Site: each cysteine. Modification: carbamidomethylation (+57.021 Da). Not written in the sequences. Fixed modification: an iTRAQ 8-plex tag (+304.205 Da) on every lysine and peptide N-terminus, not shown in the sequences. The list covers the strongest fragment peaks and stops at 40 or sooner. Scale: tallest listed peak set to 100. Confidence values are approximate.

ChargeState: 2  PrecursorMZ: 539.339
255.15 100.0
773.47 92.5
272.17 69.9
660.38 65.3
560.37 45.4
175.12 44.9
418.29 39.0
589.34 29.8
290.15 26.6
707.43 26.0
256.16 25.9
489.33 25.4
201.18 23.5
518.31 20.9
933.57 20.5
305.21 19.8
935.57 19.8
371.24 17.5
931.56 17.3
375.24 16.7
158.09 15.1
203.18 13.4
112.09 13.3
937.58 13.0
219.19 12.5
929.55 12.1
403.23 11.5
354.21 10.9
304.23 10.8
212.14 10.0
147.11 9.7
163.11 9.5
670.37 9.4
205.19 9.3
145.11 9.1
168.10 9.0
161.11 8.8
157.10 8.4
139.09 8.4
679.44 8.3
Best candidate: IAAFVPR (99%)
PTMs: only the fixed ones | Chemical formula: C44[13C]7H84N13[15N]O11 | Theoretical neutral mass: 1076.6649 Da | Share of listed intensity explained: 58% | Bonds covered: 6 of 6 | From protein: 40S ribosomal protein S23 (PTTT1_LOCUS29225, A0A8J9S7H6) | Species: Phaeodactylum tricornutum | Order taken from the database: none
Fragment assignments: 255.15 [y2-NH3] | 272.17 [y2] | 660.38 [y6] | 560.37 [b3] | 175.12 [y1] | 418.29 [b1] | 589.34 [y5] | 290.15 [internal-AAF] | 707.43 [b4] | 489.33 [b2] | 518.31 [y4] | 371.24 [y3] | 158.09 [y1-NH3] | 112.09 [immonium R-NH3] | 354.21 [y3-NH3] | 679.44 [a4]

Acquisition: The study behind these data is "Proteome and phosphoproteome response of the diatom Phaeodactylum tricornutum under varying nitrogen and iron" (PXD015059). Sample organism: Phaeodactylum tricornutum. The diatom Phaeodactylum tricornutum was grown under varying iron levels over a diel cycle, or under short-term nitrogen changes with different nitrogen sources. The proteome and phosphoproteome were profiled with iTRAQ labelling to find phosphorylation changes tied to nutrient status. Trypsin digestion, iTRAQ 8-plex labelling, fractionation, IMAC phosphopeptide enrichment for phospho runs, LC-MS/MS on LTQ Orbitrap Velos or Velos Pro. Conditions of this sample: material: cells. Enzymatic digestion was performed using trypsin. The data come from LTQ Orbitrap Velos.